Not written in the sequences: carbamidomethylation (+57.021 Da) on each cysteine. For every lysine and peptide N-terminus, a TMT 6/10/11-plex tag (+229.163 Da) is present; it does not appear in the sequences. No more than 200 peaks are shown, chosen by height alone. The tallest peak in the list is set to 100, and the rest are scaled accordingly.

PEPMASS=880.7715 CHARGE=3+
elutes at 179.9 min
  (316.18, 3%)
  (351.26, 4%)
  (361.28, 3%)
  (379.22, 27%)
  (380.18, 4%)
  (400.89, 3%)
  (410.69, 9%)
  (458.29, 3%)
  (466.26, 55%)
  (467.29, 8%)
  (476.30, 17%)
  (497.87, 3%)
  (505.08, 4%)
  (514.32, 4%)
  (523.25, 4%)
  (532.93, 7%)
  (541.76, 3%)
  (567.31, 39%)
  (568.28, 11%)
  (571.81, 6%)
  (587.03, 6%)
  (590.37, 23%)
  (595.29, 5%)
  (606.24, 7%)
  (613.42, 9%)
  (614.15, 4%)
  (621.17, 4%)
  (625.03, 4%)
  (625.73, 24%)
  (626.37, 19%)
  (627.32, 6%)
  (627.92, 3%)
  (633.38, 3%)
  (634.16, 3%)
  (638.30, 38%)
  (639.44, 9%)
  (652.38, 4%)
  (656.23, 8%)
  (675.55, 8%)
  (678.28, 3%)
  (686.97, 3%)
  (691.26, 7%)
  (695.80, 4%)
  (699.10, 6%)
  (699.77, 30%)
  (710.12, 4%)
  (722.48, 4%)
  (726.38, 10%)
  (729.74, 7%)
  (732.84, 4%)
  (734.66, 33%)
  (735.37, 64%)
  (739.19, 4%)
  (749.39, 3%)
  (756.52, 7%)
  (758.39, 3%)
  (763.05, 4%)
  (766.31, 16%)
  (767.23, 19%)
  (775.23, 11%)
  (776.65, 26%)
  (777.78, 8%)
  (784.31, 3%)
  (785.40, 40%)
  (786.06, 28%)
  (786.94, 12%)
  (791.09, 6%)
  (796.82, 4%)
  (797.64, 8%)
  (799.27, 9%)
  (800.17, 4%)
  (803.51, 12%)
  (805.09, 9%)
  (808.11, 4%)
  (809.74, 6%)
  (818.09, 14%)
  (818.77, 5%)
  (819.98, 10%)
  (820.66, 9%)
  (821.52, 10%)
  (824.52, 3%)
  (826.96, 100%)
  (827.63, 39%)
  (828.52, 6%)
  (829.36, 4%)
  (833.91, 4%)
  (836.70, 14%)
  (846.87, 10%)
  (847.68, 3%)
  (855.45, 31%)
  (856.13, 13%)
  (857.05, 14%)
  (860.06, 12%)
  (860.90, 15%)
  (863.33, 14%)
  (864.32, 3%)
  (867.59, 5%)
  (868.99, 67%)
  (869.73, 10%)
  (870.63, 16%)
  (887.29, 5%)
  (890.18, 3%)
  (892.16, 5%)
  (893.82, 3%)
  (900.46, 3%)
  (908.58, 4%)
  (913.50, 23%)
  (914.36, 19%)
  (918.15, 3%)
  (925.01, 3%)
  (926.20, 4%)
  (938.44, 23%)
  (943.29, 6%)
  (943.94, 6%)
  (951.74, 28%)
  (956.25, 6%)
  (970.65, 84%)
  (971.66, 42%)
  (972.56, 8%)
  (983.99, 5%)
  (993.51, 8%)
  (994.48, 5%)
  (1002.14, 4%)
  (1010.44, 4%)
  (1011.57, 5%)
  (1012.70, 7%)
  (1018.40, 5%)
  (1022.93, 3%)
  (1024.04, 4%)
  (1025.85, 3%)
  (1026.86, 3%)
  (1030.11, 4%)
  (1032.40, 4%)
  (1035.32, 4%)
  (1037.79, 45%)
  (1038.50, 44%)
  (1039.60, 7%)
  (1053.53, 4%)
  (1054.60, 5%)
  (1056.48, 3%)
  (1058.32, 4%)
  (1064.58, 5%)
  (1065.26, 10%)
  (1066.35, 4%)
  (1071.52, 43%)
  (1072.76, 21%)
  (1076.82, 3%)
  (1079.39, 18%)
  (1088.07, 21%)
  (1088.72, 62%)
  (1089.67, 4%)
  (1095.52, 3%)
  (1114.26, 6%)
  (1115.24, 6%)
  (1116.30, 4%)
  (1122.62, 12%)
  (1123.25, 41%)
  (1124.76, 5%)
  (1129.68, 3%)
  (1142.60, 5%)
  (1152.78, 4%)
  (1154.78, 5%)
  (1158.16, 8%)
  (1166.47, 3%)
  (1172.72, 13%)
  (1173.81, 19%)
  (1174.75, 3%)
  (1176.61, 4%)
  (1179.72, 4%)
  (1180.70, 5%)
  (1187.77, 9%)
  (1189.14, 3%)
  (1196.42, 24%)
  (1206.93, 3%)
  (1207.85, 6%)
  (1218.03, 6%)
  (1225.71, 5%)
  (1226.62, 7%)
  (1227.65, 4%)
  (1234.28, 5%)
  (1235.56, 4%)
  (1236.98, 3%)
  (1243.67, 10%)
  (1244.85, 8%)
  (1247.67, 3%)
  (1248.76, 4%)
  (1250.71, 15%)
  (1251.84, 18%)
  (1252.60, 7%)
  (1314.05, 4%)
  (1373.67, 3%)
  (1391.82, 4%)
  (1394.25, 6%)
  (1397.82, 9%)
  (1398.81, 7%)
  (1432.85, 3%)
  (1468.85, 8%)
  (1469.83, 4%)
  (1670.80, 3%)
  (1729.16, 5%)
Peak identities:
mz,ion
826.96,b14-H2O++
970.65,y9+
466.26,y4+
1037.79,b18++
1071.52,y10+
971.66,y9+ 13C
785.40,b13++
567.31,y5+
638.30,y6+
734.66,b12++
855.45,b15-H2O++
379.22,y3+
776.65,b13-H2O++
913.50,y8+
1088.07,b19++
766.31,y7+
1250.71,b10+
1172.72,y11+
1122.62,b20-H2O++
568.28,y5+ 13C
1243.67,y12+
1397.82,b11+
639.44,y6+ 13C
613.42,y12-H2O++
1468.85,b12+
467.29,y4+ 13C
1244.85,y12+ 13C
1398.81,b11+ 13C
1064.58,b8+
1469.83,b12+ 13C
1053.53,y10-H2O+
380.18,y3+ 13C
1670.80,b14+
Rank 1: GLDYAAMLDAFATTGFQATSFGR (confidence 0.99)
Modifications: only the fixed ones
Molecular formula: C116[13C]4H179N28[15N]O36S
Monoisotopic mass: 2639.2893 Da
Error: +1.3 ppm
Explained intensity: 35%
Precursor neutral mass: 2639.293 Da
Order taken from the database: G1-L8, D9-A10, F21-R23

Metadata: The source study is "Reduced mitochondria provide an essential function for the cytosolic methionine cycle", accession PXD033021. Sample species: Paratrimastix pyriformis. Sample conditions: material: cells; tmt channels: differential centrifugation subcellular fractions (LOPIT). The digestion used trypsin. Precursors were fragmented using CID; instrument: Orbitrap Fusion. The fragment scans are low resolution (about ±0.5 m/z).